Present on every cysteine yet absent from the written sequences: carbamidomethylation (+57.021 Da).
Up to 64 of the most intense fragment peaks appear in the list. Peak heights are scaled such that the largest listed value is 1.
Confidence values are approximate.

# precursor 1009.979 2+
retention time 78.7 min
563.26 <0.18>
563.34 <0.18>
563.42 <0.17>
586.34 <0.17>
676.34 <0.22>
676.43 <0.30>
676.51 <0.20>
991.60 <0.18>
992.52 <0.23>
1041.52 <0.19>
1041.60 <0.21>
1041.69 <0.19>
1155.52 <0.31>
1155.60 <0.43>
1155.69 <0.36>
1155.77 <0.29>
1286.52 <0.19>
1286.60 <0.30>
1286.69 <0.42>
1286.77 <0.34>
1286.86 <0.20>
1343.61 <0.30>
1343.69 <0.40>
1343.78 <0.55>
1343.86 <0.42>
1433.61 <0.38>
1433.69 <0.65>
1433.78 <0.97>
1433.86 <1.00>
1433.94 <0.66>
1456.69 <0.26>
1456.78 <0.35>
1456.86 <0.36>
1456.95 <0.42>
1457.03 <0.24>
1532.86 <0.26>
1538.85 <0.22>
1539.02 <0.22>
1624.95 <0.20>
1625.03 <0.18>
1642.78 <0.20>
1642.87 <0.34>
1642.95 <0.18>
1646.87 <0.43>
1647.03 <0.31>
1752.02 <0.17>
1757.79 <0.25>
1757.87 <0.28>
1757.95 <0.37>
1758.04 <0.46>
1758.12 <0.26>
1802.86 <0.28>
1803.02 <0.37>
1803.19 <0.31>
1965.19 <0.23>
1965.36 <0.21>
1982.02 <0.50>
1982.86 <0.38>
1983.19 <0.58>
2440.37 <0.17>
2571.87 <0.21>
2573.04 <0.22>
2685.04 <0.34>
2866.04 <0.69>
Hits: {"SEGVNVFMNHEVLSVDDK": "99%"}
Molecular formula: C86H135N23O31S; Calculated monoisotopic mass: 2017.9415 Da; Bond coverage: 11 of 17; Protein: NADH oxidase (TS59_0297, A0AAE2EHJ7); Residues: 68-85; Neutral mass: 2017.943 Da
Matched peaks:
y12	1433.86
b12	1343.78
b16	1758.04
y10	1155.60
y14	1646.87
b13	1456.95
y11	1286.69
y16	1803.02
b15	1642.87
y6	676.43
y13	1532.86
y9	1041.60
b15-H2O	1624.95
y5	563.34
b6	586.34

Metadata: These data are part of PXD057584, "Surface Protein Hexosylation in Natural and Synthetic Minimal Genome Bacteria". Organisms in this study: Mycoplasmoides genitalium G37 and Mycoplasma mycoides subsp. capri str. GM12. Digested with trypsin. The peptides were measured on LTQ Orbitrap Velos Pro. Fragment m/z values are accurate only to about 0.5.